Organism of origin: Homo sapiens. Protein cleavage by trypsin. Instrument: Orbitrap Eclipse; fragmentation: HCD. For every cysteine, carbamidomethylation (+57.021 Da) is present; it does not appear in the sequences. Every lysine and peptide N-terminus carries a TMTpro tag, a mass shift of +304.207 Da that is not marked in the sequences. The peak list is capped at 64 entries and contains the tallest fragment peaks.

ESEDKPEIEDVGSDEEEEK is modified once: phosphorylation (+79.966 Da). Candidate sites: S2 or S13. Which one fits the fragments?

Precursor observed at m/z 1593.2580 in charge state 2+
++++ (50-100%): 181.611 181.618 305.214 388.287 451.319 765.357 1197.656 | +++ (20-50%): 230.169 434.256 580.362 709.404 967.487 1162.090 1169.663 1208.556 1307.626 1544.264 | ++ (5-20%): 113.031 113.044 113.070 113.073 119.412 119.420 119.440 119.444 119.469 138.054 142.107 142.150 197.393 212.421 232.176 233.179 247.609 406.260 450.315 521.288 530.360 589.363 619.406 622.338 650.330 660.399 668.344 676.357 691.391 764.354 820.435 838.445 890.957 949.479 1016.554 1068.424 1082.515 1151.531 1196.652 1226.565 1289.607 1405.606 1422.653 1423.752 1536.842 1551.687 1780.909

Agreement with b3+ at 650.330, b4+ at 765.357 and b5+ at 1197.656 is found for S13 but not for S2. Position of the modification: S13. Written out: ESEDKPEIEDVGS(+79.97)DEEEEK.

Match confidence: high, 99%
Peak identities: 305.214 -> whole tag, 406.260 -> a1+, 434.256 -> b1+, 451.319 -> y1+, 521.288 -> b2+, 530.360 -> KP internal, 580.362 -> y2+, 622.338 -> a3+, 650.330 -> b3+, 691.391 -> y3-H2O+, 709.404 -> y3+, 765.357 -> b4+, 820.435 -> y4-H2O+, 838.445 -> y4+, 890.957 -> b10++, 949.479 -> y5-H2O+, 967.487 -> y5+, 1082.515 -> y6+, 1151.531 -> y7-H3PO4+, 1162.090 -> y15-H3PO4++, 1169.663 -> a5+, 1197.656 -> b5+, 1208.556 -> y8-H3PO4+, 1307.626 -> y9-H3PO4+, 1405.606 -> y9+, 1422.653 -> y10-H3PO4+, 1423.752 -> b7+, 1536.842 -> b8+, 1544.264 -> prec-H3PO4++, 1551.687 -> y11-H3PO4+, 1780.909 -> b10+